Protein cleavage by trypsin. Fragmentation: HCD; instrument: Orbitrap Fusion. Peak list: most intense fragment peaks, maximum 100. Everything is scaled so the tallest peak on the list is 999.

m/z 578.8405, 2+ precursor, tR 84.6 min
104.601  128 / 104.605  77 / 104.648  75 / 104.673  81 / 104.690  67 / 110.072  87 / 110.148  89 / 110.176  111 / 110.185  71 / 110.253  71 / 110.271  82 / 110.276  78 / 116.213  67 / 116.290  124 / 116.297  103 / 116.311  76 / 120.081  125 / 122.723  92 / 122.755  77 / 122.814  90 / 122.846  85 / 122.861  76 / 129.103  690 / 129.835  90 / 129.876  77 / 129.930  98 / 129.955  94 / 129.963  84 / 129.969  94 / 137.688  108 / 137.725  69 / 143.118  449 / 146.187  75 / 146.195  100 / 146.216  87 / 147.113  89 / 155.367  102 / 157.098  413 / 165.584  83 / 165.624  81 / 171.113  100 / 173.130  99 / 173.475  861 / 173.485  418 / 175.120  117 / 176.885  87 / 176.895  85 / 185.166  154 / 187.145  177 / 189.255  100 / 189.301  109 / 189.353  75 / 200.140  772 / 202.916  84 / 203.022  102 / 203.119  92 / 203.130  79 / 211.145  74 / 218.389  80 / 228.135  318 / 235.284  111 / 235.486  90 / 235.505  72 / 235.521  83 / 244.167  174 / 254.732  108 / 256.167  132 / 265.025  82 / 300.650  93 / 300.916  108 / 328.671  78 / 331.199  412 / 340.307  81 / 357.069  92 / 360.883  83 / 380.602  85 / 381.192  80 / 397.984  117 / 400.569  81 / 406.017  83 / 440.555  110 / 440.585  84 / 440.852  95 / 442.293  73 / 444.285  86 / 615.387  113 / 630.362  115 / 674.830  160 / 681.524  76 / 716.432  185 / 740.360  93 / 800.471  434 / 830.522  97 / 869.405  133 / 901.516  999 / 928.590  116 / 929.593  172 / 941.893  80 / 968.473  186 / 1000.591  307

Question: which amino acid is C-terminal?
K, lysine.

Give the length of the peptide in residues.
Peptide length = 11 residues.

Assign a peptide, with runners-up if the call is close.
GVVTGLWLSPK, probability 99%

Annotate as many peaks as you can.
129.10 = a2; 147.11 = y1; 157.10 = b2; 244.17 = y2; 256.17 = b3; 331.20 = y3; 444.29 = y4; 630.36 = y5; 800.47 = y7; 901.52 = y8; 1000.59 = y9

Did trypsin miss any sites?
Count: 0.

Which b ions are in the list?
b2 and b3.

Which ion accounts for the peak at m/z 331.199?
Identity of m/z 331.199: y3 - the last 3 residues (SPK), charge 1+.

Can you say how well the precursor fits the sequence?
Calculation gives m/z 578.8399, hence an error of +1.1 ppm.